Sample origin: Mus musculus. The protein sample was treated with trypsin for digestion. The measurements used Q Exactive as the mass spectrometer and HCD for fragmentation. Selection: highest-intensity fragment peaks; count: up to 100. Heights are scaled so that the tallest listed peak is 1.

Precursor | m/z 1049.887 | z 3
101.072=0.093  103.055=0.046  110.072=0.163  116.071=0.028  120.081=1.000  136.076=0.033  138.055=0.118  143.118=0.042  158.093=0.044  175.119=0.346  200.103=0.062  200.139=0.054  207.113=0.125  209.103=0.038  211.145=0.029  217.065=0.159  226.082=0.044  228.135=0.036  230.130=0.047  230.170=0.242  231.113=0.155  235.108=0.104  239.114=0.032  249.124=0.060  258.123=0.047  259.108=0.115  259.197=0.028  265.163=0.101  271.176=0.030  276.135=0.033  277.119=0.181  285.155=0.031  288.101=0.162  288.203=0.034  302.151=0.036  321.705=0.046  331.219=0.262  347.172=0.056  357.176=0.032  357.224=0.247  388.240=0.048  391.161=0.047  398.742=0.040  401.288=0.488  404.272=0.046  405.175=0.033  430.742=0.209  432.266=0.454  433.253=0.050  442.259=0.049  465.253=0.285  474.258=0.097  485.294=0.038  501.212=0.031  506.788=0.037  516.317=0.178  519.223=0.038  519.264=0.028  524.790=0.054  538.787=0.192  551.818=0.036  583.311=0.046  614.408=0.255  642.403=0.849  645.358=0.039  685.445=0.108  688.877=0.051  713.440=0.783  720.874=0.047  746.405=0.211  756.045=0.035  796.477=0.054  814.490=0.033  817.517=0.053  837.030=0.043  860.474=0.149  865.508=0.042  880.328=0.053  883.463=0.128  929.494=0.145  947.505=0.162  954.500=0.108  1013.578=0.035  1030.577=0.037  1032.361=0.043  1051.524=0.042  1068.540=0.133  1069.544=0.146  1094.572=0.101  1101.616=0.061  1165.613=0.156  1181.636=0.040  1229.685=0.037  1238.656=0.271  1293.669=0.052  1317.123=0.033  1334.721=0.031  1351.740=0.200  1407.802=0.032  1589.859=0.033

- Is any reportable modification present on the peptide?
  Yes (a TMT 6/10/11-plex tag on the N-terminus and oxidation on M6).

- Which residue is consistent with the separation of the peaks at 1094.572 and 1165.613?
  Between the peaks lies a gap of 71.041, matching alanine (A), for which the residue mass is 71.037.

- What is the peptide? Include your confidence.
  (+229.16)-TTPIAM(+15.99)SFAQFENILGINAHTEDLLR
Confidence: almost certain, 99%

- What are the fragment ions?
  175.119 -> y1 | 288.203 -> y2 | 401.288 -> y3 | 516.317 -> y4 | 645.358 -> y5 | 746.405 -> y6 | 883.463 -> y7 | 954.500 -> y8 | 1068.540 -> y9 | 1181.636 -> y10 | 1238.656 -> y11 | 1351.740 -> y12 | 331.219 -> b1 | 432.266 -> b2 | 642.403 -> b4 | 713.440 -> b5 | 860.474 -> b6 | 947.505 -> b7 | 1094.572 -> b8 | 1165.613 -> b9 | 1293.669 -> b10 | 158.093 -> y1-NH3 | 271.176 -> y2-NH3 | 1051.524 -> y9-NH3 | 796.477 -> b6-CH4SO | 929.494 -> b7-H2O | 1030.577 -> b8-CH4SO | 1101.616 -> b9-CH4SO | 404.272 -> a2 | 614.408 -> a4 | 685.445 -> a5 | 200.103 -> internal AQ | 200.139 -> internal NI-CO | 207.113 -> internal SF-CO | 209.103 -> internal AH | 211.145 -> internal PI | 228.135 -> internal NI | 235.108 -> internal SF | 239.114 -> internal HT | 249.124 -> internal FE-CO | 259.108 -> internal FE-H2O | 276.135 -> internal QF | 277.119 -> internal FE | 285.155 -> internal GIN | 347.172 -> internal FAQ | 357.176 -> internal ENI | 391.161 -> internal FEN | 405.175 -> internal QFE | 519.223 -> internal QFEN | 101.072 -> imm. Q | 110.072 -> imm. H | 120.081 -> imm. F | 230.170 -> intact tag | 1069.544 -> y9+i

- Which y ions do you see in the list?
  y1, y2, y3, y4, y5, y6, y7, y8, y9, y10, y11 and y12.

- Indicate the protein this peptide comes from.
  Glycerophosphocholine phosphodiesterase GPCPD1 (Gpcpd1, Q8C0L9), residues 545 to 570.